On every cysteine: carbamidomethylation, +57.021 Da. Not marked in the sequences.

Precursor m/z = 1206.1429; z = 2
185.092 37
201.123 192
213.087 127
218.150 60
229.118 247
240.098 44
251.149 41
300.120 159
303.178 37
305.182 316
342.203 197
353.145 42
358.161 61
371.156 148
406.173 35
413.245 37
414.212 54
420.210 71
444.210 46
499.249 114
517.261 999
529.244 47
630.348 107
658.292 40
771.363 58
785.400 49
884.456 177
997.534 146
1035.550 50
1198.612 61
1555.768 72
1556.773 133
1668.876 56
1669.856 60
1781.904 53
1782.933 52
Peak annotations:
| m/z | ion |
|---|---|
| 517.261 | y5 |
| 305.182 | y3 |
| 229.118 | b2 |
| 342.203 | b3 |
| 201.123 | a2 |
| 300.120 | int. PDS |
| 371.156 | int. PDSA |
| 1556.773 | b14 13C |
| 213.087 | int. PD |
| 499.249 | y5-H2O |
| 630.348 | y6 |
| 1555.768 | b14 |
| 420.210 | y4 |
| 358.161 | int. IDE |
| 1198.612 | b11 |
| 218.150 | y2 |
| 1668.876 | b15 |
| 414.212 | int. IHY |
| 1781.904 | b16 |
| 1035.550 | b10 |
| 785.400 | b8 |
| 529.244 | int. HYID |
| 251.149 | int. IH |
| 185.092 | int. PD-CO |
| 413.245 | b4 |
Ranking:
1. DILATN[Deamidated]GVIHYIDELLIPDSAK (confidence 90%)
Elemental formula: C109H175N25O36; Mass error: +3.4 ppm; Matched intensity: 83%; Cleavages seen: 13 of 21; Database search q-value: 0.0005; Protein match: Transforming growth factor-beta-induced protein ig-h3 (TGFBI, Q15582); Protein positions: 356-377; Organism: Homo sapiens; Order not shown by the fragments: D1-I2, T5-V8, I9-H10, I12-E14, A21-K22

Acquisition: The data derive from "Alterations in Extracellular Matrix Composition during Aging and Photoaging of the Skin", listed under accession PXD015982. The sample material stems from Homo sapiens. Conditions of this sample: material: skin, inner arm (sun-protected). The protease here was trypsin. Data were collected on LTQ Orbitrap Velos.